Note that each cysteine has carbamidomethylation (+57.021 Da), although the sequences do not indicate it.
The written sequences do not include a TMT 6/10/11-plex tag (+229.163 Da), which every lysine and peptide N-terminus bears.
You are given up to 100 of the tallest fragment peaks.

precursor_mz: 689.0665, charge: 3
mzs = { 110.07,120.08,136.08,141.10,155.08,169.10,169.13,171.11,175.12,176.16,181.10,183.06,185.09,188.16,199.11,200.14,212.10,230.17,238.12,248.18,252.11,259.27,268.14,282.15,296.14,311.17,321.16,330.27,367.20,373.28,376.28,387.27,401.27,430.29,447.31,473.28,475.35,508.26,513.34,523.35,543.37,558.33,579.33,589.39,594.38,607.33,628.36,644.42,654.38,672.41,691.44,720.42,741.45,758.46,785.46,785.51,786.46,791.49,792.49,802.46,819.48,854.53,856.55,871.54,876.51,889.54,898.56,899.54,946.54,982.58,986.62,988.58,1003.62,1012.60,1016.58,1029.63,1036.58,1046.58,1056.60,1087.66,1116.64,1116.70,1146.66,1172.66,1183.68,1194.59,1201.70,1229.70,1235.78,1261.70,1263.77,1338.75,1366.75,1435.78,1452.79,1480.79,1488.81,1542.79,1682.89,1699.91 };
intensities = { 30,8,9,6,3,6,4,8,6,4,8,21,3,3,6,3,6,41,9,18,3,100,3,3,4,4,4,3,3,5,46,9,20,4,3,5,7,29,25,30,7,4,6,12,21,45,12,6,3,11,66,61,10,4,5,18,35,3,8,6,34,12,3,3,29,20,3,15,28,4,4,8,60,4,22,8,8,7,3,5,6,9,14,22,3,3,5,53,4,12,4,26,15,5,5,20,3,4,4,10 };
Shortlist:
#1 TVLENIM[Oxidation]YAPVNVK: 90%
Mods: oxidation on M7 | Intensity explained: 17% | Precursor neutral mass: 2064.178 Da | Stretches of unproven order: T1-V2, P10-V11
Assigned peaks: 376.28 = y1, 230.17 = intact tag, 786.46 = b5, 785.51 = y5, 899.54 = b6, 589.39 = y3, 672.41 = b4, 136.08 = imm Y, 543.37 = b3, 475.35 = y2, 1046.58 = b7, 644.42 = a4, 430.29 = b2, 758.46 = a5, 982.58 = b7-CH4SO, 856.55 = y6
Further peaks fit a co-eluting peptide: YDVIVGPTTPTPAFK, 3+, precursor 688.73. Ions: 508.26 = b2, 523.35 = y2, 594.38 = y3, 607.33 = b3, 691.44 = y4, 720.42 = b4, 792.49 = y5, 819.48 = b5, 876.51 = b6, 889.54 = y6

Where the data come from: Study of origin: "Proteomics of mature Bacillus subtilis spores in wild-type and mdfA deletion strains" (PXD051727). Sample: Bacillus subtilis PY79. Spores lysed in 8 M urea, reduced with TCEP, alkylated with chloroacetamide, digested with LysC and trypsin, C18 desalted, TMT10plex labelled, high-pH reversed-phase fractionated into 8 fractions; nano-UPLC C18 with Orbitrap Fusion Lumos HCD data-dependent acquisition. Sample conditions: strain: PY79; material: mature spores; extract: high pH reversed-phase peptide fraction; fraction: 6. Cleavage enzyme: trypsin.